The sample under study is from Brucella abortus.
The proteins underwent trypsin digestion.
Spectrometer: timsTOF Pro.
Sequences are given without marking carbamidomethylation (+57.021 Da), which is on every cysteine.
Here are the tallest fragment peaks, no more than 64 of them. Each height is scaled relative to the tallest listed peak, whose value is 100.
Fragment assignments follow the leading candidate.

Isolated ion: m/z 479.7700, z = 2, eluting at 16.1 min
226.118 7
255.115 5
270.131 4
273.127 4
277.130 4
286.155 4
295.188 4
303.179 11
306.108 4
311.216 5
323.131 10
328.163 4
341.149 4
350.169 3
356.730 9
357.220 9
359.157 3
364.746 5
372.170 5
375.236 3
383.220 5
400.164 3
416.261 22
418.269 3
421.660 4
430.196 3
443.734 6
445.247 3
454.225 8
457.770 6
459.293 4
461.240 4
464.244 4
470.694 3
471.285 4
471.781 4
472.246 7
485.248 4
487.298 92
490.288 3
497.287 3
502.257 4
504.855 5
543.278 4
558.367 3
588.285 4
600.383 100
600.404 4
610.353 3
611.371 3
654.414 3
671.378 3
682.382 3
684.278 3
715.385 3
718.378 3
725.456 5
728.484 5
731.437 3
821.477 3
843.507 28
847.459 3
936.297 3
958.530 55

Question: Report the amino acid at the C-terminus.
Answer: The residue is arginine (R).

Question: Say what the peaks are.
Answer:
* 303.179 = y2
* 416.261 = y3
* 487.298 = y4
* 600.383 = y5
* 728.484 = y6
* 364.746 = y6(2+)
* 843.507 = y7
* 359.157 = b3
* 472.246 = b4
* 543.278 = b5
* 286.155 = y2-NH3
* 341.149 = b3-H2O
* 454.225 = b4-H2O
* 958.530 = prec

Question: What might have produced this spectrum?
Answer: N(+0.98)DKLALQR
Certainty: 0.99